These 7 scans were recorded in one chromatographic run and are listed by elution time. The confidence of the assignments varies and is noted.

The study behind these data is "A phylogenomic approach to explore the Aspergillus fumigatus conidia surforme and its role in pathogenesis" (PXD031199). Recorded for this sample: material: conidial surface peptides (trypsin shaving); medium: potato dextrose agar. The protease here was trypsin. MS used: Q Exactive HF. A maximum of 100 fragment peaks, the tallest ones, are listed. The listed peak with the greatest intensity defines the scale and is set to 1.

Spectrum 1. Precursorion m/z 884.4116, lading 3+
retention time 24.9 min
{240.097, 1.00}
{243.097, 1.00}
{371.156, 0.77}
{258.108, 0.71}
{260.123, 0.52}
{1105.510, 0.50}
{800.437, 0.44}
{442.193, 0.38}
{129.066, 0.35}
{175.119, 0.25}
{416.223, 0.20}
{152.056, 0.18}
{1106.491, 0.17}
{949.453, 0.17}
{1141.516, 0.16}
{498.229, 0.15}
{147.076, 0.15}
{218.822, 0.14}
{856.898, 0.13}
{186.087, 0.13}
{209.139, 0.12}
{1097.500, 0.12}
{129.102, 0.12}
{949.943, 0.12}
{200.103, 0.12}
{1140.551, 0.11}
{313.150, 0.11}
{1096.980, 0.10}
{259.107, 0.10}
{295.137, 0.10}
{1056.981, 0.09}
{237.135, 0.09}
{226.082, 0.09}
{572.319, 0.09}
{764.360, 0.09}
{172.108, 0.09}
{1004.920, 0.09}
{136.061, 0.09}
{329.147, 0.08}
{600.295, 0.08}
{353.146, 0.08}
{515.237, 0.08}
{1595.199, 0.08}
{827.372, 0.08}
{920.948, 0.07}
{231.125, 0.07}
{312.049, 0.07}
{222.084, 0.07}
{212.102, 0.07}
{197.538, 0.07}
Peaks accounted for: 175.12: y1+; 416.22: y4+; 572.32: y5+; 800.44: y7+; 764.36: y15++; 856.90: y17++; 920.95: y18++; 949.45: y19++; 1056.98: y21++; 1105.51: y22++; 243.10: b2+; 371.16: b3+; 442.19: b4+; 200.10: y4-NH3++; 1140.55: y11-NH3+; 353.15: b3-H2O+; 1106.49: b11-H2O+; 186.09: int QG; 240.10: int EQ-H2O; 258.11: int EQ; 295.14: int PSQ-H2O; 313.15: int PSQ; 329.15: int EQA; 498.23: int PSQGQ
Possible peptides: {"[+42.0106]-AEQAPSQGQGQGQGQGQGDVERGPSR": "strong"}
Theoretical neutral mass: 2650.2080 Da; Bond coverage: 12 of 25; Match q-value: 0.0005; Precursor neutral mass: 2650.213 Da

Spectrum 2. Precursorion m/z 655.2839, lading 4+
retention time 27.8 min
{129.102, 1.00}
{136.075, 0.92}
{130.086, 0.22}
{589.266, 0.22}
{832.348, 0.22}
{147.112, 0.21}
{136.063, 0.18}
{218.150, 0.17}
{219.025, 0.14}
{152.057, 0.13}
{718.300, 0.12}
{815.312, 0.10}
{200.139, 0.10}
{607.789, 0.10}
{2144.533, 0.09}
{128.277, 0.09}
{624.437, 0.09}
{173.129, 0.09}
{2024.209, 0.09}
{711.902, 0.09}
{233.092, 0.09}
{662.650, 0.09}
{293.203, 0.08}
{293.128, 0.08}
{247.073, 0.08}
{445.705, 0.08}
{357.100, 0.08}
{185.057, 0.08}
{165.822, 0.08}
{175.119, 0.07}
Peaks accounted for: 147.11: y1+; 218.15: y2+; 589.27: b5+; 718.30: b6+; 832.35: b7+; 129.10: y1-H2O+; 130.09: y1-NH3+; 200.14: y2-H2O+; 815.31: b7-NH3+; 247.07: int MD; 136.08: imm. Y
Possible peptides: {"KMDVDENYDDDGDDEKRTSTAAK": "weak"}
Precursor neutral mass: 2617.106 Da

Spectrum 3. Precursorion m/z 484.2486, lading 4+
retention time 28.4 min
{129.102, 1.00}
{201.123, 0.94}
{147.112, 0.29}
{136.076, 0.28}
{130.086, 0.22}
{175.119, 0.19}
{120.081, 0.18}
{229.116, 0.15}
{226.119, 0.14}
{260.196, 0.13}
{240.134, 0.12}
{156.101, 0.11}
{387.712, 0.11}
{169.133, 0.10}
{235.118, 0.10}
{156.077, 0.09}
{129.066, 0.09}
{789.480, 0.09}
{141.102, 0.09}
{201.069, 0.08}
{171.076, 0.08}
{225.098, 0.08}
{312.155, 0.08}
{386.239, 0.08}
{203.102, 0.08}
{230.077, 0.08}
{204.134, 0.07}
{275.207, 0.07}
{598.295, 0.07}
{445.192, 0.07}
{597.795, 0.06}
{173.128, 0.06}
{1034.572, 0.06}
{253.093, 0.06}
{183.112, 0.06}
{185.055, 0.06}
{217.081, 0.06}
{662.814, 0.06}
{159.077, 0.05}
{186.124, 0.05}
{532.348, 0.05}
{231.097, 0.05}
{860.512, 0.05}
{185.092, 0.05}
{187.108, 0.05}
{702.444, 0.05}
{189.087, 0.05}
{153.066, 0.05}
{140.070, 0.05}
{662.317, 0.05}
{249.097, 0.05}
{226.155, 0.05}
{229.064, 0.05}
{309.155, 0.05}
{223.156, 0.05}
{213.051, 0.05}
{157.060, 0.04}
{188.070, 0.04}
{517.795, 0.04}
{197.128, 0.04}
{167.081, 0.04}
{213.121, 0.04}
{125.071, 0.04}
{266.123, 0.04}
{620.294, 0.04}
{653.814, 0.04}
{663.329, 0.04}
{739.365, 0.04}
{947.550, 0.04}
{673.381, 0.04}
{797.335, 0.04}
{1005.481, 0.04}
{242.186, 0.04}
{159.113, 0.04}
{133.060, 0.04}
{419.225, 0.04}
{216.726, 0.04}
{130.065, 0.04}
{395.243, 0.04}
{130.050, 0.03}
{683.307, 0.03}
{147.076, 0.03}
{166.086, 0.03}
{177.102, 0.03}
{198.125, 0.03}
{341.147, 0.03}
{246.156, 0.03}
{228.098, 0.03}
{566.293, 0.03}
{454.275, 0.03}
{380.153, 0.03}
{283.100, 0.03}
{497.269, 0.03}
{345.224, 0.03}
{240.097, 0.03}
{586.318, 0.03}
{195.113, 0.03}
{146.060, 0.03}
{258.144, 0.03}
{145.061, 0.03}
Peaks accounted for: 147.11: y1+; 275.21: y2+; 532.35: y4+; 702.44: y6+; 789.48: y7+; 395.24: y7++; 860.51: y8+; 947.55: y9+; 1034.57: y10+; 517.80: y10++; 497.27: y14+++; 229.12: b2+; 445.19: b4+; 129.10: y1-H2O+; 130.09: y1-NH3+; 386.24: y3-H2O+; 312.16: b3-H2O+; 201.12: a2+; 240.13: int SGL-H2O; 258.14: int SGL
Possible peptides: {"DITDPQTESSASGLKEKK": "very strong"}
Theoretical neutral mass: 1932.9640 Da; Bond coverage: 10 of 17; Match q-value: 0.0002; Precursor neutral mass: 1932.965 Da

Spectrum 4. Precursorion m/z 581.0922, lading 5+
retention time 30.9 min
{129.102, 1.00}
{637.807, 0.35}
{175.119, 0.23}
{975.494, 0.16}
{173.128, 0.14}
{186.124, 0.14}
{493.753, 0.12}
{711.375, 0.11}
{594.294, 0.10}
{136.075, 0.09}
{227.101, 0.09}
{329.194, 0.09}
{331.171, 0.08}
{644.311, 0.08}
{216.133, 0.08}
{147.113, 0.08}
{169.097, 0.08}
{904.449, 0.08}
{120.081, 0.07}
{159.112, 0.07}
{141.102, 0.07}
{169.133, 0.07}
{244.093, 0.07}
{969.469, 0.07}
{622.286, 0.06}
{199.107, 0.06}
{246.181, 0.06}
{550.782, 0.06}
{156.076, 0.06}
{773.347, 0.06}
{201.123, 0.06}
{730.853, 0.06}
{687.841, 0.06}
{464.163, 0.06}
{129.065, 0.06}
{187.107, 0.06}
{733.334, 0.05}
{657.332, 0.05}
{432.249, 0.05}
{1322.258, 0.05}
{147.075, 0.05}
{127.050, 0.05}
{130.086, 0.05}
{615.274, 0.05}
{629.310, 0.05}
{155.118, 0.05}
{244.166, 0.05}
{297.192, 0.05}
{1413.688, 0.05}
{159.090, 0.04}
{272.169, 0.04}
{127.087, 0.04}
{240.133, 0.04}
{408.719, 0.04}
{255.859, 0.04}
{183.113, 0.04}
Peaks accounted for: 175.12: y1+; 331.17: y5++; 493.75: y8++; 550.78: y9++; 594.29: y10++; 637.81: y11++; 730.85: y13++; 216.13: b2+; 657.33: b12++; 644.31: y5-NH3+; 773.35: y6-NH3+; 969.47: y8-NH3+; 199.11: b2-NH3+; 297.19: b3-H2O+
Possible peptides: {"SKVQKQPESSVDQSVSSNPVESRNER": "strong"}
Theoretical neutral mass: 2900.4224 Da; Bond coverage: 9 of 25; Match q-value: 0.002; Precursor neutral mass: 2900.425 Da

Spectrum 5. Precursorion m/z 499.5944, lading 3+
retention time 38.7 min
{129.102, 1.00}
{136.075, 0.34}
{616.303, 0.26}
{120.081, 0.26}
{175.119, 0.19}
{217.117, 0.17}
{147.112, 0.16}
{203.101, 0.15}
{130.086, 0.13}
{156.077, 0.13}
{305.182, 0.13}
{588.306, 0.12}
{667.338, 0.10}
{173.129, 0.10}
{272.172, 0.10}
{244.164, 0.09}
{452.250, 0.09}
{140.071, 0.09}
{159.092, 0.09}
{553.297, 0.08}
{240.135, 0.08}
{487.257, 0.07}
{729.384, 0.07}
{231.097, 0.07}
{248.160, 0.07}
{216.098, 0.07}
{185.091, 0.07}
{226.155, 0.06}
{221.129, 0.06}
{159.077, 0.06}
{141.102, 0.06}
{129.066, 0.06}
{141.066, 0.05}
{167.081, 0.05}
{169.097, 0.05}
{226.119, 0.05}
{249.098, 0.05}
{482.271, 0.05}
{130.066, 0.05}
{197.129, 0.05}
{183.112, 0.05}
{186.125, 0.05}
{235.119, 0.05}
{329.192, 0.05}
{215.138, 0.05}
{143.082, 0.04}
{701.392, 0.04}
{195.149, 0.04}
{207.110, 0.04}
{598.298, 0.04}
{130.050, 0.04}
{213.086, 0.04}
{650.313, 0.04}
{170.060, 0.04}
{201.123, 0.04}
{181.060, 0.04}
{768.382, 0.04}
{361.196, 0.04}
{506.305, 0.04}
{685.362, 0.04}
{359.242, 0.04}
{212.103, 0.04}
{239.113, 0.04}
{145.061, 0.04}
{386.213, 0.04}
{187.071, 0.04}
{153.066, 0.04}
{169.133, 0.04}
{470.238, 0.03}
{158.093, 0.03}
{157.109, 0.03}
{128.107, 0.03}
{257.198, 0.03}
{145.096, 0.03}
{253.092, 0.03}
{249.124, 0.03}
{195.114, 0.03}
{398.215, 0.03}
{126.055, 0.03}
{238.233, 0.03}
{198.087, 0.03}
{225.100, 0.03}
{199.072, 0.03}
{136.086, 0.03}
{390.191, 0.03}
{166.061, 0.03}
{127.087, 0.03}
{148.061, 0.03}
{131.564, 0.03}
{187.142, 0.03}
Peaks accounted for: 147.11: y1+; 248.16: y2+; 305.18: y3+; 452.25: y4+; 553.30: y5+; 667.34: y6+; 768.38: y7+; 386.21: b3+; 487.26: b4+; 616.30: b5+; 729.38: b6+; 129.10: y1-H2O+; 130.09: y1-NH3+; 650.31: y6-NH3+; 212.10: b2-H2O+; 213.09: b2-NH3+; 470.24: b4-NH3+; 598.30: b5-H2O+; 588.31: a5+; 701.39: a6+; 120.08: imm. F
Possible peptides: {"TQRTELTNTFGTK": "very strong"}
Theoretical neutral mass: 1495.7631 Da; Bond coverage: 10 of 12; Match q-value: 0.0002; Precursor neutral mass: 1495.761 Da

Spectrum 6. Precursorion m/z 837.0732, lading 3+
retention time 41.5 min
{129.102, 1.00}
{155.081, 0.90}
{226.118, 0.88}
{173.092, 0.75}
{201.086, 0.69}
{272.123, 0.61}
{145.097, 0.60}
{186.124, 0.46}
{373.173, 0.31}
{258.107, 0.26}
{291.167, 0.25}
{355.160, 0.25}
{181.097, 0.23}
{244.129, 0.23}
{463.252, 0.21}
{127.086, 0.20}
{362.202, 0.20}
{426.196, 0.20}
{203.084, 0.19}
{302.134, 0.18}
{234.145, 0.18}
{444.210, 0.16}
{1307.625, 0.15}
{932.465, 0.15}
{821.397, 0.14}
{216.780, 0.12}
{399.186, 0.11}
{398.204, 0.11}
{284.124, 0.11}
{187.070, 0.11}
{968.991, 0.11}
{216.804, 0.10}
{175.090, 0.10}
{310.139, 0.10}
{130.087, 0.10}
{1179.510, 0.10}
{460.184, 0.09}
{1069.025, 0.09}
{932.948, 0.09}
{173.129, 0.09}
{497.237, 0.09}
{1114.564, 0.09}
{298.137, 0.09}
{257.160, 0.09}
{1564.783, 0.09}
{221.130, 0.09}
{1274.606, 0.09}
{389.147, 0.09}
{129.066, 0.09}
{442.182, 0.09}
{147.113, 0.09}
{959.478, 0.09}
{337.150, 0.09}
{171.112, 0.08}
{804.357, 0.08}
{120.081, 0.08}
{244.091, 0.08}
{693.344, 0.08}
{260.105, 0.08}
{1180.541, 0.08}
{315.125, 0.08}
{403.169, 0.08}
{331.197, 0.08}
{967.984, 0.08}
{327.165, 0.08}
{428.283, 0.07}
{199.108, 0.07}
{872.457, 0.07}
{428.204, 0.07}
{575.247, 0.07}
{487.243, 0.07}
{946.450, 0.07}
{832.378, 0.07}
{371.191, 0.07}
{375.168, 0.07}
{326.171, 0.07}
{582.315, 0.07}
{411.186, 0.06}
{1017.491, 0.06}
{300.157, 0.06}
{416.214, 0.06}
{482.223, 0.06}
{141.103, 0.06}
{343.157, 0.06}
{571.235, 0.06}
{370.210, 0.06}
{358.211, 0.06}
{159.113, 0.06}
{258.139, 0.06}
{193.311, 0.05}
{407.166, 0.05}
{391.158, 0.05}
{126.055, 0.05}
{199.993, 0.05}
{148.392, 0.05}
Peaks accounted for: 234.15: y2+; 291.17: y3+; 362.20: y4+; 463.25: y5+; 693.34: y7+; 821.40: y8+; 1307.63: y12+; 1564.78: y15+; 932.47: y18++; 967.98: y19++; 1069.03: y21++; 173.09: b2+; 244.13: b3+; 373.17: b4+; 444.21: b5+; 575.25: b6+; 959.48: b19++; 155.08: b2-H2O+; 226.12: b3-H2O+; 355.16: b4-H2O+; 426.20: b5-H2O+; 145.10: a2+; 416.21: a5+; 129.07: int AG; 171.11: int LG; 175.09: int AM-CO; 186.12: int GK; 187.07: int GE; 201.09: int AE; 203.08: int AM; 244.09: int DQ; 257.16: int AGK; 258.11: int AGE; 260.11: int MAG; 272.12: int AEA; 284.12: int TAE-H2O; 300.16: int GEL; 302.13: int TAE; 358.21: int TAGK; 371.19: int AGEL; 389.15: int MAGE
Possible peptides: {"ATAEAMAGELGSIKDKDQTETAGKS": "very strong"}
Theoretical neutral mass: 2508.2014 Da; Bond coverage: 15 of 24; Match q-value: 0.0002; Precursor neutral mass: 2508.198 Da

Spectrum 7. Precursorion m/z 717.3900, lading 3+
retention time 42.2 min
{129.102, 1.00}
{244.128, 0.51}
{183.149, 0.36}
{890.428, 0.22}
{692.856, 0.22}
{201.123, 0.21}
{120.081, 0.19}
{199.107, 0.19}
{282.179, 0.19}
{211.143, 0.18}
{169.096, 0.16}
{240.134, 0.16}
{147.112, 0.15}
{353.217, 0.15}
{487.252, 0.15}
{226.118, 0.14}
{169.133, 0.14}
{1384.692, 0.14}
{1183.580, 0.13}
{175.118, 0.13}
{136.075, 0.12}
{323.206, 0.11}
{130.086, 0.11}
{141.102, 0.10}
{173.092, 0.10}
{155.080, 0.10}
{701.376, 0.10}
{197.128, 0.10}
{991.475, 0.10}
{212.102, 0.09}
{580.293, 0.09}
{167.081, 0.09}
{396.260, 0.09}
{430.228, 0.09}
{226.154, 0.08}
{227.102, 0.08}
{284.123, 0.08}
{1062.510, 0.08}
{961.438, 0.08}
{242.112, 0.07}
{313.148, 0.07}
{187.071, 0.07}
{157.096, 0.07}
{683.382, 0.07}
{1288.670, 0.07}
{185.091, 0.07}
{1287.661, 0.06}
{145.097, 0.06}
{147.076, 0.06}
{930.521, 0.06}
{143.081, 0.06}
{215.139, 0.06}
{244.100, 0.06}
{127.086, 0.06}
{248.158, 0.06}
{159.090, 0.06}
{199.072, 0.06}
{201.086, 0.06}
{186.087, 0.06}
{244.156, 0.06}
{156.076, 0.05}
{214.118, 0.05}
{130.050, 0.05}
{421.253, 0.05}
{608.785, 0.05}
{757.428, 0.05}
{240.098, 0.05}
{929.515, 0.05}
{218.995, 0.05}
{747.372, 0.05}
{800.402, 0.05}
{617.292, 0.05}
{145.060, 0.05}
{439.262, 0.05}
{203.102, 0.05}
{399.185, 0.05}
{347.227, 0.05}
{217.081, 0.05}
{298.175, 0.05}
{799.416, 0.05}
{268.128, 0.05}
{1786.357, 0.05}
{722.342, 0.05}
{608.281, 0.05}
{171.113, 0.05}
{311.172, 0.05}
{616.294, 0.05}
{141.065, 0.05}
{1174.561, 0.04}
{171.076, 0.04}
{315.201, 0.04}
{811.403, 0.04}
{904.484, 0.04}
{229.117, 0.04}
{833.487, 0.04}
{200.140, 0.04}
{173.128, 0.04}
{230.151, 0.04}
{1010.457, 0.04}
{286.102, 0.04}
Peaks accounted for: 175.12: y1+; 890.43: y9+; 991.48: y10+; 1062.51: y11+; 1287.66: y13+; 692.86: y14++; 799.42: y17++; 904.48: y19++; 145.06: b2+; 244.13: b3+; 226.12: b3-H2O+; 1288.67: y13+ M+1
Possible peptides: {"SGVVPIAAAPPKATPSTSAGQSR": "strong"}
Theoretical neutral mass: 2149.1491 Da; Bond coverage: 10 of 22; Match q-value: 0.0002; Precursor neutral mass: 2149.148 Da